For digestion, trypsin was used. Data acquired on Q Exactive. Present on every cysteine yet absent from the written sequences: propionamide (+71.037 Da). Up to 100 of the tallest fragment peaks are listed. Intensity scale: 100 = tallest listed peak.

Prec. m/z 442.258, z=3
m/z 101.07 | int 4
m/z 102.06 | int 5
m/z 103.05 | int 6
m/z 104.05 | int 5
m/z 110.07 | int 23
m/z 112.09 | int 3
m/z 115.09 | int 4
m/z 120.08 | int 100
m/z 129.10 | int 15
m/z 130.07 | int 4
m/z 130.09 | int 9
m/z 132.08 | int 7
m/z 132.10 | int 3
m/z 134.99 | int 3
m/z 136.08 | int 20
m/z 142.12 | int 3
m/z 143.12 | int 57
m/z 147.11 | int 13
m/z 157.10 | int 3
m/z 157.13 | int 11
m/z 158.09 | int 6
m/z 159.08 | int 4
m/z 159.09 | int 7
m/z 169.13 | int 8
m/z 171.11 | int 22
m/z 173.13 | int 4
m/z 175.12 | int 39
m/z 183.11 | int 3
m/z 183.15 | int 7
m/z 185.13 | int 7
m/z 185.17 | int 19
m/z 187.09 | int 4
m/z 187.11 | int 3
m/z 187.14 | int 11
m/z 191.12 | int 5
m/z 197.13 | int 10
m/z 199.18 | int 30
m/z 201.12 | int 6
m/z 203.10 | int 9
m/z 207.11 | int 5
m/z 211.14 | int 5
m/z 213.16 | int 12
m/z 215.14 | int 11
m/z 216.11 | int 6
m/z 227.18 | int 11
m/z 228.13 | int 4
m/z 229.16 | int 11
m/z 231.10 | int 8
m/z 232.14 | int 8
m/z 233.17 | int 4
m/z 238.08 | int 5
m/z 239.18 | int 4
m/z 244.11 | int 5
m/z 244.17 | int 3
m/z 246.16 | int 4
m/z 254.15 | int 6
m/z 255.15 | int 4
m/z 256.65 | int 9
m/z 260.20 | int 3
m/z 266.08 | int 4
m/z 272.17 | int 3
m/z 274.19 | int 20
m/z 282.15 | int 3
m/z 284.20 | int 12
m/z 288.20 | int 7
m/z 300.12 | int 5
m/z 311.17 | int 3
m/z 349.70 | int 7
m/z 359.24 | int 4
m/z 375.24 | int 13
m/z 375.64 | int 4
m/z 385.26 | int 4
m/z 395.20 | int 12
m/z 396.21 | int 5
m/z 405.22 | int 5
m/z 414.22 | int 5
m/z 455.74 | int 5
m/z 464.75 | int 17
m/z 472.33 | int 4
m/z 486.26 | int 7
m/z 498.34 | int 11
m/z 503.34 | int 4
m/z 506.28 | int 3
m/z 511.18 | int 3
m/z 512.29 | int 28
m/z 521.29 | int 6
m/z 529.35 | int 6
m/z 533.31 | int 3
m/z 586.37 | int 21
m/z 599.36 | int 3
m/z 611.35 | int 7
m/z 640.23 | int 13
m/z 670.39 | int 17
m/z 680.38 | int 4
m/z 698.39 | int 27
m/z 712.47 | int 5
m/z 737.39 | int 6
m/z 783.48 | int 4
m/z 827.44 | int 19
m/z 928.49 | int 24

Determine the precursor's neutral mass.
The neutral mass is 1323.752 Da, from (m/z − 1.00728) × 3.

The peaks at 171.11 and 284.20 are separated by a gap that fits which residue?
gap=113.09; residue=leucine or isoleucine (L/I); residue mass=113.08

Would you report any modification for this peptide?
No, there is none to report.

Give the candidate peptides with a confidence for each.
GLLLTESVHSLR
Estimated probability: 99%

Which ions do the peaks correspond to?
y1: 175.12
y2: 288.20
y3: 375.24
y4: 512.29
y4 2+: 256.65
y6: 698.39
y6 2+: 349.70
y7: 827.44
y7 2+: 414.22
y8: 928.49
y8 2+: 464.75
y9 2+: 521.29
b2: 171.11
b3: 284.20
y1-NH3: 158.09
y8-H2O 2+: 455.74
a2: 143.12
imm(E): 102.06
imm(H): 110.07
imm(R-NH3): 112.09

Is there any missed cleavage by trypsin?
No missed sites.